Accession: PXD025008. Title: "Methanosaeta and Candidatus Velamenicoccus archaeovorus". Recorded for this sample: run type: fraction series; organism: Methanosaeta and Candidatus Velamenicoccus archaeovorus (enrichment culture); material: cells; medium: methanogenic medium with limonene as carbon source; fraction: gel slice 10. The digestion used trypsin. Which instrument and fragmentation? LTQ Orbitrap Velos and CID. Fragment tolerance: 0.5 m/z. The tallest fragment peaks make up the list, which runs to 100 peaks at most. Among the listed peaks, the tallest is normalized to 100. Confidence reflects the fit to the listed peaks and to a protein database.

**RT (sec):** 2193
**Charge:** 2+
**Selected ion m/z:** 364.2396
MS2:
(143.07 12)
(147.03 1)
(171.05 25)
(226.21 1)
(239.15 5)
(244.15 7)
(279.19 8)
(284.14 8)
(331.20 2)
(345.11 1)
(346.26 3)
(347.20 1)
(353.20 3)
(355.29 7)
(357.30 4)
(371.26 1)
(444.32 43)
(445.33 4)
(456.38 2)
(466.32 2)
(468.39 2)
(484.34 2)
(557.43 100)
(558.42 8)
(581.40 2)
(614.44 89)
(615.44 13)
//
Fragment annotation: y(2) +PK = 244.15, y(3) +I = 357.30, y(4) +S = 444.32, y(5) +L = 557.43, y(5)^2+ = 279.19, y(6) +G = 614.44, b(2) +LG = 171.05, b(3) +L = 284.14, b(4) +S = 371.26, b(5) +I = 484.34, b(6) +P = 581.40, b(4)-H2O = 353.20, b(5)-H2O = 466.32, a(2) = 143.07, precursor-H2O^2+ = 355.29, y(4) isotope = 445.33, y(5) isotope = 558.42, y(6) isotope = 615.44
Peptide matches:
1. LGLSIPK | 0.98
Modifications: none
Error: +0.9 ppm
Order not shown by the fragments: none